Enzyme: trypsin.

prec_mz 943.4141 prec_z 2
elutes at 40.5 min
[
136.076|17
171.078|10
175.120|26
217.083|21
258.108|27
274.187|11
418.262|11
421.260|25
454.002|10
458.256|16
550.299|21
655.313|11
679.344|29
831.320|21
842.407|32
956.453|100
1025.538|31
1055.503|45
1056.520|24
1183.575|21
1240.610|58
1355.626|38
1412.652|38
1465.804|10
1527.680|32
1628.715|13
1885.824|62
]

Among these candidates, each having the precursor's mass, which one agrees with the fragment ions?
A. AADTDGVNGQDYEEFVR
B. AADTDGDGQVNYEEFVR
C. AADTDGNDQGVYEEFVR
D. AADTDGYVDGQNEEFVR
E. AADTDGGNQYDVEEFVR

Option B. In terms of matched b and y ions, the counts are 11 for A, 16 for B, 11 for C, 10 for D and 11 for E.

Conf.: 99%
Matched peaks: 136.08 is immonium Y; 175.12 is y1; 217.08 is int. DT; 258.11 is b3; 274.19 is y2; 421.26 is y3; 550.30 is y4; 679.34 is y5; 831.32 is b9; 842.41 is y6; 956.45 is y7; 1055.50 is y8; 1183.58 is y9; 1240.61 is y10; 1355.63 is y11; 1412.65 is y12; 1527.68 is y13; 1628.72 is y14; 1885.82 is parent